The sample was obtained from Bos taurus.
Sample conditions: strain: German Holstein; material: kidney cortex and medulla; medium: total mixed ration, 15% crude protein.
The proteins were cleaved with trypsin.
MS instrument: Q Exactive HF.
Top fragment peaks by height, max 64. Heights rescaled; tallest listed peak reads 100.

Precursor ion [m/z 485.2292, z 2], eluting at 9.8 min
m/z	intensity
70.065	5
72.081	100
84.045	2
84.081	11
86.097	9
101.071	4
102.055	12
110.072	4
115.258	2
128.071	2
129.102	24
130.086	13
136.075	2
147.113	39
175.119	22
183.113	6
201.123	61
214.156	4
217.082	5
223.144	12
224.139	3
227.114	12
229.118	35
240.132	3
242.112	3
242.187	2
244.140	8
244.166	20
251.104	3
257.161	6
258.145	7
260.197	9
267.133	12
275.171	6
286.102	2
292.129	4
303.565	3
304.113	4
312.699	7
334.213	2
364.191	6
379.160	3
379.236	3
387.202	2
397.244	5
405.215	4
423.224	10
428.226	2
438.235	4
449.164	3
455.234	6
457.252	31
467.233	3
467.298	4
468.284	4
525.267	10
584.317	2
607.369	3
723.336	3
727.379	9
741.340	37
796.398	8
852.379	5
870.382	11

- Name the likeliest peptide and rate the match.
  VESESYQK (prob. 99%)

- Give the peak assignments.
  72.081 imm(V); 201.123 a(2); 147.113 y(1); 741.340 y(6); 229.118 b(2); 129.102 y(1)-H2O; 130.086 y(1)-NH3; 102.055 imm(E); 870.382 y(7); 84.081 imm(K-NH3); 525.267 y(4); 258.145 y(2)-NH3; 275.171 y(2); 257.161 y(2)-H2O; 852.379 y(7)-H2O; 217.082 internal ES; 292.129 internal YQ; 101.071 imm(Q); 304.113 internal SES; 438.235 y(3); 379.160 internal SYQ; 723.336 y(6)-H2O; 251.104 internal SY; 136.075 imm(Y); 286.102 internal SES-H2O; 84.045 imm(E-H2O)

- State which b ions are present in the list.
  b2.

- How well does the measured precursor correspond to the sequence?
  Theoretical m/z 485.2298; mass error -1.3 ppm.

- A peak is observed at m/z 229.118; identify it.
  m/z 229.118 is assigned as b(2), that is, the first 2 residues (VE), charge 1+.